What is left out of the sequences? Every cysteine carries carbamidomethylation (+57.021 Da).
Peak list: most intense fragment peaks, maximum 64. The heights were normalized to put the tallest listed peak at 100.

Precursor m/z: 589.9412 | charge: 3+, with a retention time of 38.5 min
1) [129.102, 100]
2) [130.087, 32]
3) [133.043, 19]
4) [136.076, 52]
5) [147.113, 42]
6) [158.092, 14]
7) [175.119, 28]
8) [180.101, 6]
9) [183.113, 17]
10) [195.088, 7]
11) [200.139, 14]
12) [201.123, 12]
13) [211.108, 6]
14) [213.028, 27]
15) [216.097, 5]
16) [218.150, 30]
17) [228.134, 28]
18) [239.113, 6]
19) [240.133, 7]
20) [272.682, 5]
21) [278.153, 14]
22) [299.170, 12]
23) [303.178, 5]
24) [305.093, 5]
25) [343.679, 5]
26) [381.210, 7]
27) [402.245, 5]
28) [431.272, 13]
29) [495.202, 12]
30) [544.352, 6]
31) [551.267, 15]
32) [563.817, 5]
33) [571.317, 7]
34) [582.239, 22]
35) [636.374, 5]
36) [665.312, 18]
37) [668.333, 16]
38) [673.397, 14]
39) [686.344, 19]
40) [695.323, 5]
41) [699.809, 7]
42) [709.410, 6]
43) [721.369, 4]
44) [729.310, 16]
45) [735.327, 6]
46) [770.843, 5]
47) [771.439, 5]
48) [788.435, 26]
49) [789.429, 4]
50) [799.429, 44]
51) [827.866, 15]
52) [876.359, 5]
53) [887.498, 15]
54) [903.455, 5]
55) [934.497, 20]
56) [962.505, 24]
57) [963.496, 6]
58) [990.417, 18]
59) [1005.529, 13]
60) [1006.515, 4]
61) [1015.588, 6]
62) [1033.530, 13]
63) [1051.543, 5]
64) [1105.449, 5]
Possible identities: {"INAAHRN[Deamidated]NFFSGCMK": "favoured", "INAAHRNN[Deamidated]FFSGCMK": "outside chance"}
The site of the modification is ambiguous.
Species: Dreissena polymorpha; Precursor neutral mass: 1766.802 Da
Fragment ions for the leading candidate: 129.102 y1-18; 130.087 y1-17; 133.043 C(cam) immonium; 147.113 y1; 200.139 a2; 211.108 b2-17; 228.134 b2; 278.153 y2; 299.170 b3; 305.093 int. SGC; 495.202 y4; 582.239 y5; 699.809 y11^2; 729.310 y6; 735.327 y12^2; 770.843 y13^2; 827.866 y14^2; 876.359 y7; 990.417 y8; 1105.449 y9

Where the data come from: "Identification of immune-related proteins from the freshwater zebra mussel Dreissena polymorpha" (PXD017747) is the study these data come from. Source species: Dreissena polymorpha. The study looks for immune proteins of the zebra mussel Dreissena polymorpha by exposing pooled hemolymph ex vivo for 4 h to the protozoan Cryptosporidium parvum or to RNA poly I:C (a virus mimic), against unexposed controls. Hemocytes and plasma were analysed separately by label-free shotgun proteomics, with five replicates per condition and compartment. Protease used: trypsin. Mass spectrometer used: Q Exactive HF.